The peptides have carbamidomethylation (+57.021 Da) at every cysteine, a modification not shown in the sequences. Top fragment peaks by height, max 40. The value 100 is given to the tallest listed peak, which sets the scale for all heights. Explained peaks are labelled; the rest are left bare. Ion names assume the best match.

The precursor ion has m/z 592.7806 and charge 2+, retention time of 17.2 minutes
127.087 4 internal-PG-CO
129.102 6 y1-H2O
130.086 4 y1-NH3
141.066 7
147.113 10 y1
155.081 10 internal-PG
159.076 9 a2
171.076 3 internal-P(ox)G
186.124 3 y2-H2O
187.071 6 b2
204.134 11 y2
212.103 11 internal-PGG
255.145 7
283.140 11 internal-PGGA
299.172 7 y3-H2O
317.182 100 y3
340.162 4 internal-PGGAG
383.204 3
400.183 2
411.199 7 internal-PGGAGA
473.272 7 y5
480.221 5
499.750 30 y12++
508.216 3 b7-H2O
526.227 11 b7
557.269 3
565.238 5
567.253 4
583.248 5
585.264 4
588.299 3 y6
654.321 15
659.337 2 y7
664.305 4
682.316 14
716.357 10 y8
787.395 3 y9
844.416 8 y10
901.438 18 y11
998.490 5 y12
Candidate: GEPGGAGADGVP(ox)GK
Probability correct: 90%
Monoisotopic mass: 1183.5469 Da
Backbone bonds with an ion: 11 of 13
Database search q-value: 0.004
From protein: Collagen alpha-1(III) chain (Col3a1, P08121)
Taxon: Mus musculus
Stretches of unproven order: G1-E2, G10-V11

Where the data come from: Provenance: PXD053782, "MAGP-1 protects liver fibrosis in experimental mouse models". Organism of origin: Mus musculus. Sample conditions: material: liver extracellular matrix scaffold; genotype: wild type (Mfap2+/+ littermate); treatment: carbon tetrachloride (CCl4) injection; time: 8 weeks of CCl4; extract: decellularized insoluble matrix, in-solution digest. Digest: trypsin. Mass spectrometer: LTQ Orbitrap Elite. Fragmentation method: HCD.